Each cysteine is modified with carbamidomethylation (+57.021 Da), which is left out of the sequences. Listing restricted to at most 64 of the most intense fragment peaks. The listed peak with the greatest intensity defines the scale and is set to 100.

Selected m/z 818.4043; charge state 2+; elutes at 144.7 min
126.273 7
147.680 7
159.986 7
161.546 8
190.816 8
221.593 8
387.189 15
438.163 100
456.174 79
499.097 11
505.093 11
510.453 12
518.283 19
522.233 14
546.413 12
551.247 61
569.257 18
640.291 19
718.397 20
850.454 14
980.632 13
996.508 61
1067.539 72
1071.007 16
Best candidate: (pyro)-QGADTLAFMSLLEEK (prob. 0.90)
Formula: C72H114N16O25S
Theoretical neutral mass: 1634.7862 Da
Mass error: +4.8 ppm
Share of listed intensity explained: 76%
Bond coverage: 5 of 14
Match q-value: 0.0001
Protein match: Metaxin-1 (Mtx1, P47802)
Position in protein: 89-103
Protein's organism: Mus musculus
Observed mass: 1634.794 Da
Peak assignments:
y3-H2O	387.189
b5-H2O	438.163
b5	456.174
y4	518.283
b6-H2O	551.247
b6	569.257
b7	640.291
y6	718.397
y8	996.508
y9	1067.539

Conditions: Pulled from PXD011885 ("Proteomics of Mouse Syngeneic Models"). The sample was taken from Mus musculus. Experimental condition: strain: 4T1; tumor type: breast cancer; extract: membrane-enriched fraction. The protease here was trypsin. The peptide ions were fragmented by HCD; the mass spectrometer was Q Exactive.